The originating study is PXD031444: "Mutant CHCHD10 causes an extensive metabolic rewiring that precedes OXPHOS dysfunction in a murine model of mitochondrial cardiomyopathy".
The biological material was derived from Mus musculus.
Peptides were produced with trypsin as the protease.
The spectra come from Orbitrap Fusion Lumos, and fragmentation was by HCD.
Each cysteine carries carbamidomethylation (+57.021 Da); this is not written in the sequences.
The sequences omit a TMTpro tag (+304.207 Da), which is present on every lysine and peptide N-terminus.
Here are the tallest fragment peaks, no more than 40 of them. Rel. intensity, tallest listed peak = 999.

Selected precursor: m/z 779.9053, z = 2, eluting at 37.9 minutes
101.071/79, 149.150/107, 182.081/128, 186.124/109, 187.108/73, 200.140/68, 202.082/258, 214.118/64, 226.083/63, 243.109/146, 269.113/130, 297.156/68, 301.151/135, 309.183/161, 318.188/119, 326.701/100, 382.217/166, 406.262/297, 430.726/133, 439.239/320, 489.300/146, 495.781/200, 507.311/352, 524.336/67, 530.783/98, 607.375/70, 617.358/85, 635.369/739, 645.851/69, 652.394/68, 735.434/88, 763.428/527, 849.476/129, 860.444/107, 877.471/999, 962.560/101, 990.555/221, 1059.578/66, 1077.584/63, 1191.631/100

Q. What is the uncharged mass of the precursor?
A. 1557.796 Da = 2 × (m/z − 1.00728).

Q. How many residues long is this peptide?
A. 11 residues in total.

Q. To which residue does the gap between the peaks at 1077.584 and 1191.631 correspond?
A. With a residue mass of 114.043, asparagine (N) matches the gap of 114.047.

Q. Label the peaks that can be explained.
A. 182.081: y1 +Y | 269.113: y2 +S | 406.262: b1 +T | 507.311: b2 +T | 635.369: b3 +Q | 763.428: b4 +Q | 877.471: b5 +N | 990.555: b6 +I | 1077.584: b7 +S | 1191.631: b8 +N | 489.300: b2-H2O | 617.358: b3-H2O | 860.444: b5-NH3 | 1059.578: b7-H2O | 607.375: a3 | 735.434: a4 | 849.476: a5 | 962.560: a6 | 186.124: int NV-CO | 187.108: int VS | 202.082: int SN | 214.118: int NV | 243.109: int QN | 301.151: int SNV | 101.071: Imm-Q

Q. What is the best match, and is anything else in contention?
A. TTQQNISNVSY (99%)

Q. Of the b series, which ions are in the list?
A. b1, b2, b3, b4, b5, b6, b7 and b8.